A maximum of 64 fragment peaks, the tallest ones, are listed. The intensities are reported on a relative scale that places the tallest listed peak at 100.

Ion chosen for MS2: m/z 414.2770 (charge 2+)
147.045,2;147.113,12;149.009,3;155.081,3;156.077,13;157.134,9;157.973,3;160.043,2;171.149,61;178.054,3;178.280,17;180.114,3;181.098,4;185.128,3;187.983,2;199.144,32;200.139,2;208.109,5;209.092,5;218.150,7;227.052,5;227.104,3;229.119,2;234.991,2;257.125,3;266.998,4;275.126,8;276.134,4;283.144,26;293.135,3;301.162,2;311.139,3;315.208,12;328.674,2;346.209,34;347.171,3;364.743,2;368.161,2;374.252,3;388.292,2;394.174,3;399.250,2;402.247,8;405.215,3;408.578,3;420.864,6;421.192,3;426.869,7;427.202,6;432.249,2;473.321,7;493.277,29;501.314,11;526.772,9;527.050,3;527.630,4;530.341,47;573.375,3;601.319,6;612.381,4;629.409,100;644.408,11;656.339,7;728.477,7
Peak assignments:
147.113 y1
374.252 y3
473.321 y4
530.341 y5
629.409 y6
315.208 y6++
728.477 y7
364.743 y7++
199.144 b2
612.381 y6-NH3
171.149 a2
Rank 1: VVVGVARK [98%]
Monoisotopic mass: 826.5389 Da; From protein: PHD finger protein 3 (PHF3, Q92576); Position in protein: 1139-1146; Residues whose order the peaks leave open: A6-R7

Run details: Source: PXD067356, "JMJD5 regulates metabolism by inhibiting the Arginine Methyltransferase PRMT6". Species in the dataset: Homo sapiens and Mus musculus. Enzyme used for proteolysis: trypsin. Instrument and fragmentation method: Orbitrap Fusion Lumos, HCD.